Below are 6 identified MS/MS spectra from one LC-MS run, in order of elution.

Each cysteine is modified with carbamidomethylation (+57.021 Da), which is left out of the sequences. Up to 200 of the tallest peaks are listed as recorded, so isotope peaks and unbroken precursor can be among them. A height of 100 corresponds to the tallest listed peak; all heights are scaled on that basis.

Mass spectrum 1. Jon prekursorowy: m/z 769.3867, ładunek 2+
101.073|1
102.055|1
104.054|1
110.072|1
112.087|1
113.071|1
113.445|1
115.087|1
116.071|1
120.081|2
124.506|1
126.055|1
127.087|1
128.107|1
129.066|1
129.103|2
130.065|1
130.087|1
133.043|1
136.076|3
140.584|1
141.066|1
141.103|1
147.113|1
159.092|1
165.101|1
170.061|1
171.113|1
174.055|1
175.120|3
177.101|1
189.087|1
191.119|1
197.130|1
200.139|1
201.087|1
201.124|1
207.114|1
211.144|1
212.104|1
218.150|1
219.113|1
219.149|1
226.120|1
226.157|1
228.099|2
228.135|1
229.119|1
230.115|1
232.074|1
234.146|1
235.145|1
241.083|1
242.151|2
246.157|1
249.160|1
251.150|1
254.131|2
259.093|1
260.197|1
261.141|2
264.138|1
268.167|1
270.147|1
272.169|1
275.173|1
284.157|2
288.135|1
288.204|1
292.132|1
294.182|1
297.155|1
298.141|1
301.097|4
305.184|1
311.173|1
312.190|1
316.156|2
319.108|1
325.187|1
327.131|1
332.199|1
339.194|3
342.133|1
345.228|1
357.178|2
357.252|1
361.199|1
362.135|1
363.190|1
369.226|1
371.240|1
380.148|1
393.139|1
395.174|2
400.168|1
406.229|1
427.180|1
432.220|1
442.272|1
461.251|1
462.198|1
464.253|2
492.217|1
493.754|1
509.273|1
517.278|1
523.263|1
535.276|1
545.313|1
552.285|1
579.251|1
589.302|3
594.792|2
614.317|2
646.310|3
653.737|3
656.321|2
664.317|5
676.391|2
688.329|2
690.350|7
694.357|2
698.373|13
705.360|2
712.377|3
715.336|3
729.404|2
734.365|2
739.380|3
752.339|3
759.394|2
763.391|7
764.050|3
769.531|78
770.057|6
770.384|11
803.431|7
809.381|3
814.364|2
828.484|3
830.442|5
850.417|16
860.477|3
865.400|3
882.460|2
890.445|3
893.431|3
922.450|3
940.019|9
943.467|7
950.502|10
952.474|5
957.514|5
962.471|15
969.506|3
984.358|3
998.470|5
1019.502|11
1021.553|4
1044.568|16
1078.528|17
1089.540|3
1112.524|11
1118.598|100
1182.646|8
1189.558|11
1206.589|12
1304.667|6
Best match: ACSVPAFLTQASQR selected as M+2
Conf.: 95%
Calculated mass: 1534.7562 Da; Share of listed intensity explained: 26%; Taxon: Toxoplasma gondii
Peak labels:
ion	m/z
y10	1118.598
y8	950.502
y7	803.431
y6	690.350
y9	1021.553
b3-H2O	301.097
y1	175.120
y5	589.302
b7-H2O	715.336
p-H2O++	759.394
imm. F	120.081
b3	319.108
b4-H2O	400.168
b2	232.074
y4	461.251
internal AFL	332.199
internal VPA	268.167
imm. C(cam)	133.043
imm. R-NH3	112.087

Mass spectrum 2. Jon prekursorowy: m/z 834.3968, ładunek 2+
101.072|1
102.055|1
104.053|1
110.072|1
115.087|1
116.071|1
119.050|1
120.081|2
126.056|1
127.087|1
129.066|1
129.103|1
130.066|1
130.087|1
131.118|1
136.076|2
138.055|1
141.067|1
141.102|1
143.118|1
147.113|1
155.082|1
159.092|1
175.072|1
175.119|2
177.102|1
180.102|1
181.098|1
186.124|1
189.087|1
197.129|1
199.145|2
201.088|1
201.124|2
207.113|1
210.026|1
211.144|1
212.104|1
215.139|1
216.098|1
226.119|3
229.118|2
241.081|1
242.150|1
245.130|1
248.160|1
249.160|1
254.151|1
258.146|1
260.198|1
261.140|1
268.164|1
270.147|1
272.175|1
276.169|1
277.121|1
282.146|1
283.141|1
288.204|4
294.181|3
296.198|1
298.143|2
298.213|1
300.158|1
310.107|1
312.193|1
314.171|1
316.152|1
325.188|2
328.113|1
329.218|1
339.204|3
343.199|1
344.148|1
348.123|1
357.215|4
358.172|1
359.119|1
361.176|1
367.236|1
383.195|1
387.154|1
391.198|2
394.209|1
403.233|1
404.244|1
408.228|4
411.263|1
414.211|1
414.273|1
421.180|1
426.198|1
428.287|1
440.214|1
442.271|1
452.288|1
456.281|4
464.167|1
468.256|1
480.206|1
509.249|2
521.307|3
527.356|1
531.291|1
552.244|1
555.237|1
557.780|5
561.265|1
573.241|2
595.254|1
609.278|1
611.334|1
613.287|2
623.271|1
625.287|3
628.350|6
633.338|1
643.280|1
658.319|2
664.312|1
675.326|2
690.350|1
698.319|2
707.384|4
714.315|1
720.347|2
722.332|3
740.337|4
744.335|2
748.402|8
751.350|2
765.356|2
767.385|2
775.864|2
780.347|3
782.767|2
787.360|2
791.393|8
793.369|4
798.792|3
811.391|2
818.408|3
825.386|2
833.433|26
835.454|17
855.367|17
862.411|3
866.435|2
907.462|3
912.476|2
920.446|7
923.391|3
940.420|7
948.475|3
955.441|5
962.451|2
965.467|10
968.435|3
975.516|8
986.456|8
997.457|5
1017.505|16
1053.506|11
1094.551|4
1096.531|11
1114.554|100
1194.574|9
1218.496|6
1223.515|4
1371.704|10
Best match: LDDQTQEEWLNFK selected as M+2
Conf.: 90%
Calculated mass: 1664.7682 Da; Share of listed intensity explained: 11%
Peak labels:
ion	m/z
y7	965.467
y9	1194.574
y5	707.384
y3	408.228
y4	521.307
y6-H2O	818.408
y2	294.181
a2	201.124
y3-NH3	391.198
b2	229.118
b5	573.241
imm. F	120.081
y5-NH3	690.350
y1-H2O	129.103
b3	344.148
y1	147.113
b5-H2O	555.237
a3	316.152
y1-NH3	130.087
imm. W	159.092
imm. Q	101.072
y2-H2O	276.169
imm. E	102.055

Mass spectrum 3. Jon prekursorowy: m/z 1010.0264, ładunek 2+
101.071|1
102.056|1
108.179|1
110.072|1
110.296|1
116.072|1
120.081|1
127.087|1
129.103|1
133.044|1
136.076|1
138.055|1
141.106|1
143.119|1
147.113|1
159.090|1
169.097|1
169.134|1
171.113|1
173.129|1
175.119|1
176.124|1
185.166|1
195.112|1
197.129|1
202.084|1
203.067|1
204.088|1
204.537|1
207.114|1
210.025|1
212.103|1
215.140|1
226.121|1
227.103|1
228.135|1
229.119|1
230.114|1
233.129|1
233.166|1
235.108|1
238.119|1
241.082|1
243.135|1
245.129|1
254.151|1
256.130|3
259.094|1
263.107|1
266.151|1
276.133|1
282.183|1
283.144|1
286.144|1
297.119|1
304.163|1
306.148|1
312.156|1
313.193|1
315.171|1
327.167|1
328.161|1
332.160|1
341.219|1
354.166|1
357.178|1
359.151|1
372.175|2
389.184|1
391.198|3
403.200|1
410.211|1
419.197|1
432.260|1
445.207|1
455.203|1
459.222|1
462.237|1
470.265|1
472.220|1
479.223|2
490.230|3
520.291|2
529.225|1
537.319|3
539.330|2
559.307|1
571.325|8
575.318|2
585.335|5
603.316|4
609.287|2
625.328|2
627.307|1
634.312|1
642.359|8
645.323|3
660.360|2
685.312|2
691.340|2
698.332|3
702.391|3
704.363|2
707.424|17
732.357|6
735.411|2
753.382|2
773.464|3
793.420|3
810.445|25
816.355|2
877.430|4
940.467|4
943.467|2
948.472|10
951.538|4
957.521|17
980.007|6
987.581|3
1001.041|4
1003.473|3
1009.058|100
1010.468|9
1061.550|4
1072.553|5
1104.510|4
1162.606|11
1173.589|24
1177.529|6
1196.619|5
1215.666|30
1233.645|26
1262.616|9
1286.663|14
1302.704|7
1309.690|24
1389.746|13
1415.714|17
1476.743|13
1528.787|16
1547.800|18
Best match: SPAYALEITDFPAGPNNLK selected as M+1
Conf.: 99%
Calculated mass: 2017.0157 Da; Share of listed intensity explained: 30%; Taxon: Toxoplasma gondii
Peak labels:
ion	m/z
y8	810.445
y11	1173.589
y9	957.521
y13	1415.714
y14	1528.787
y12	1286.663
y6	642.359
b7	732.357
y5	585.335
y10	1072.553
b6	603.316
internal PAYALE	645.323
a4	391.198
b3	256.130
b5	490.230
y8-NH3	793.420
a6	575.318
a7	704.363
y6-NH3	625.328
b4	419.197
b5-H2O	472.220
internal PAY	332.160
internal PAYA	403.200
a5	462.237
y1-H2O	129.103
imm. Y	136.076
y1	147.113
a3	228.135
b3-H2O	238.119
imm. F	120.081
internal PAG	226.121
internal AYA	306.148
imm. E	102.056

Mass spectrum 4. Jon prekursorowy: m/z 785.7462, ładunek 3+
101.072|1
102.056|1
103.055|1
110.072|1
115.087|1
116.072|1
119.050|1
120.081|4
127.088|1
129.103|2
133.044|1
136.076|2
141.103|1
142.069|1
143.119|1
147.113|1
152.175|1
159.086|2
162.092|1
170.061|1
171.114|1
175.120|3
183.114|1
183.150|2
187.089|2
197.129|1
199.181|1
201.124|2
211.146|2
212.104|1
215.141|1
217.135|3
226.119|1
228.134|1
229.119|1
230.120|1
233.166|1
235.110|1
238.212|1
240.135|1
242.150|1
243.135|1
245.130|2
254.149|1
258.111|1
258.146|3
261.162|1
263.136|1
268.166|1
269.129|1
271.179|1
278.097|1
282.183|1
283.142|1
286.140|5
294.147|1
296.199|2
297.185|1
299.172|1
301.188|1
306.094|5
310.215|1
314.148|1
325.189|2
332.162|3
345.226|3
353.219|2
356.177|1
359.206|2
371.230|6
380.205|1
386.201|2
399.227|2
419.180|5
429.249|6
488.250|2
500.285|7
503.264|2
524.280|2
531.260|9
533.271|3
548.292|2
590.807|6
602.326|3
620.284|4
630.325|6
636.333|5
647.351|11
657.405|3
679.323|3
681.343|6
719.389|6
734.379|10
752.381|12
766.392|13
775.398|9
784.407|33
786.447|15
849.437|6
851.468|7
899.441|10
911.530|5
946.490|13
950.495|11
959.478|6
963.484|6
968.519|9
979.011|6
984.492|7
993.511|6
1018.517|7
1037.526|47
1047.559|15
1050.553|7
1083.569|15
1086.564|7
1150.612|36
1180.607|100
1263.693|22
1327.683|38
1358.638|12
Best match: IN(deam)GLPFSAQVFPDLAHFAPNAK
Conf.: 98%
Calculated mass: 2354.2059 Da; Error: +4.6 ppm; Share of listed intensity explained: 37%
Peak labels:
ion	m/z
y11	1180.607
y12	1327.683
y10	1083.569
y6	647.351
internal PFSAQ	531.260
y9	968.519
y5	500.285
y11++	590.807
y4	429.249
y18++	979.011
y6-NH3	630.325
a4	371.230
b3	286.140
imm. F	120.081
y10-H2O++	533.271
internal PFS	332.162
a3	258.146
b4	399.227
y1-H2O	129.103
a2	201.124
internal APN	283.142
y1	147.113
imm. H	110.072
b2	229.119
internal AQV	299.172
internal GLP	268.166
internal PFS-H2O	314.148
imm. Q	101.072

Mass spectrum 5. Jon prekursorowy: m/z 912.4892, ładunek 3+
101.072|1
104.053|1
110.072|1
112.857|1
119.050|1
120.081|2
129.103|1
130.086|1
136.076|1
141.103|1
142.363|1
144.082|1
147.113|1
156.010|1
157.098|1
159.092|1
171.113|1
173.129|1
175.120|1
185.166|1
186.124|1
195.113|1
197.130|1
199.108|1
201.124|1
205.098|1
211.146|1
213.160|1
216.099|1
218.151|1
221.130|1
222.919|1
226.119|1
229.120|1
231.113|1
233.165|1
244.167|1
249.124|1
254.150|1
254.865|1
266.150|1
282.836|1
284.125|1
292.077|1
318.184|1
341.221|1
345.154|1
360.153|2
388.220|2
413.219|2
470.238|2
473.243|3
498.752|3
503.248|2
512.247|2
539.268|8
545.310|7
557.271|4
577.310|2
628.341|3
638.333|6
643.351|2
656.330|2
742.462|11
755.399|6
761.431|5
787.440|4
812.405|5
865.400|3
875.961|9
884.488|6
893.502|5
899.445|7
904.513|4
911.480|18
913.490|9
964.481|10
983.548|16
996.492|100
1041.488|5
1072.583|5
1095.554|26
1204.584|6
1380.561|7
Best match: LVQAPFDLVPPAFGSVVPSGQAAFYR selected as M+2
Conf.: 90%
Calculated mass: 2732.4326 Da; Share of listed intensity explained: 60%; Taxon: Toxoplasma gondii
Peak labels:
ion	m/z
y9	996.492
y10	1095.554
b9	983.548
y17++	875.961
y4-NH3	539.268
y8	899.445
b8	884.488
y6	755.399
y7	812.405
internal PPAFGS	557.271
y9++	498.752
internal PFDL	473.243
imm. F	120.081
internal PPAFG	470.238
internal PSGQAA	512.247
internal PPAF	413.219
y1	175.120
imm. Y	136.076
b3	341.221
internal PPA	266.150
internal DL-CO	201.124
internal VP	197.130
internal FG	205.098
internal DL	229.120
a2	185.166
b2	213.160
internal PP	195.113
imm. Q	101.072

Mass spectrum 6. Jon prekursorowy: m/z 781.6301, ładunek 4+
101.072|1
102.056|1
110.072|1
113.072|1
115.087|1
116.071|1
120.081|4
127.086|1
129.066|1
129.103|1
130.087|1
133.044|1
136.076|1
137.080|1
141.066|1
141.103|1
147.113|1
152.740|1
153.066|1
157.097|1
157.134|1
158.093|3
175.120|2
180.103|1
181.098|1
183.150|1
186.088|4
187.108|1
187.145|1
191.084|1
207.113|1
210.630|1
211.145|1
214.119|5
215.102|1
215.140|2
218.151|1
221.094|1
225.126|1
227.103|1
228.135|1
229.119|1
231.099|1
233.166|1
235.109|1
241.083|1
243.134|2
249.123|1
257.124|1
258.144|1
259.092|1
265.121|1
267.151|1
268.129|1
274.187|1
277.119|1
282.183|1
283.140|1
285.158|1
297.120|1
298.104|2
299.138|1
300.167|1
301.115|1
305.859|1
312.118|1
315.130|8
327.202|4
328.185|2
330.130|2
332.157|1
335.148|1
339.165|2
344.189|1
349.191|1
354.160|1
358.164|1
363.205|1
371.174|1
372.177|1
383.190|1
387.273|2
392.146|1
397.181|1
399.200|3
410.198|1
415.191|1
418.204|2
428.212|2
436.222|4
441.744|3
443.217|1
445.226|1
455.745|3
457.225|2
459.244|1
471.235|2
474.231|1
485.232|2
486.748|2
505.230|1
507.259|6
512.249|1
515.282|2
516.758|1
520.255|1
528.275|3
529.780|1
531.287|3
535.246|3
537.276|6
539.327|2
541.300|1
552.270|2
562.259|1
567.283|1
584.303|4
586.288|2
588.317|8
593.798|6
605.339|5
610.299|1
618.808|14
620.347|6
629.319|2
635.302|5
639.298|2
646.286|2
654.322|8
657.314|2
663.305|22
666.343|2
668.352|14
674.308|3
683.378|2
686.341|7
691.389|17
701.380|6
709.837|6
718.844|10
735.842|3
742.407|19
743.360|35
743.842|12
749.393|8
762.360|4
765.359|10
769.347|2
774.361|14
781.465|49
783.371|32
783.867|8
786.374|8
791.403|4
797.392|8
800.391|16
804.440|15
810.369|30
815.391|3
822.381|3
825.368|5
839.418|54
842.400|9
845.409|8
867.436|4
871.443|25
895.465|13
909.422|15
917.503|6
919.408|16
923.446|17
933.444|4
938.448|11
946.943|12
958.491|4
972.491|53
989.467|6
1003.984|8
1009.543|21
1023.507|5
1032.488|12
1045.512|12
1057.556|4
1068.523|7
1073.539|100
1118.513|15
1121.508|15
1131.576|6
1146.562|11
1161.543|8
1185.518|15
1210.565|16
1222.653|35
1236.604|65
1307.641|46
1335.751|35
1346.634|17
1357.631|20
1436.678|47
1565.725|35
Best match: NAEIGNKDFELDVLEEAYTTEHW(diox)LVR
Conf.: 85%
Calculated mass: 3122.4833 Da; Error: +2.6 ppm; Share of listed intensity explained: 46%; Taxon: Homo sapiens
Peak labels:
ion	m/z
y8	1073.539
y9	1236.604
y7	972.491
y11	1436.678
y10	1307.641
y12	1565.725
y12++	783.371
y6	871.443
y5	742.407
b12	1346.634
b10	1118.513
y12-H2O++	774.361
y9++	618.808
y15++	946.943
y15-NH3++	938.448
y11++	718.844
b8	842.400
y4-NH3	588.317
b3	315.130
y12++ isotope	783.867
y10++	654.322
b9	989.467
y11-H2O++	709.837
y8++	537.276
b8-NH3	825.368
y4	605.339
b2	186.088
imm. F	120.081
y6++	436.222
y8-H2O++	528.275
a2	158.093
internal EI	243.134
y7++	486.748
internal LDV	328.185
internal EEA	330.130
internal EI-CO	215.140
y3	387.273
b5	485.232
y1	175.120
b4	428.212
b3-NH3	298.104
internal DFEL	505.230
internal LEE	372.177
y9-NH3++	610.299
internal LEEA	443.217
imm. Y	136.076
internal ELD	358.164
internal DFE	392.146
internal GNKD	415.191
internal EE	259.092
internal FE	277.119
b4-H2O	410.198
internal EEA-H2O	312.118
internal EE-H2O	241.083
y2	274.187
internal DV-CO	187.108
b3-H2O	297.120
internal DV	215.102
internal LD	229.119
internal TE	231.099
internal IGN	285.158
internal GNK	300.167
internal AY	235.109
internal AY-CO	207.113
imm. E	102.056
internal YT	265.121
imm. H	110.072
internal FE-CO	249.123
imm. Y isotope	137.080

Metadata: Species listed for the study: Homo sapiens and Toxoplasma gondii RH. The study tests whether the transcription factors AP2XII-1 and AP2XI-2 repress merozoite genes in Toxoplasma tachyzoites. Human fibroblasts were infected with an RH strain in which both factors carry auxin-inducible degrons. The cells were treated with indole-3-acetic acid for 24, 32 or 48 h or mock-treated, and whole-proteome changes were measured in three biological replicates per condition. Enzyme: trypsin. Spectra were acquired on Q Exactive HF.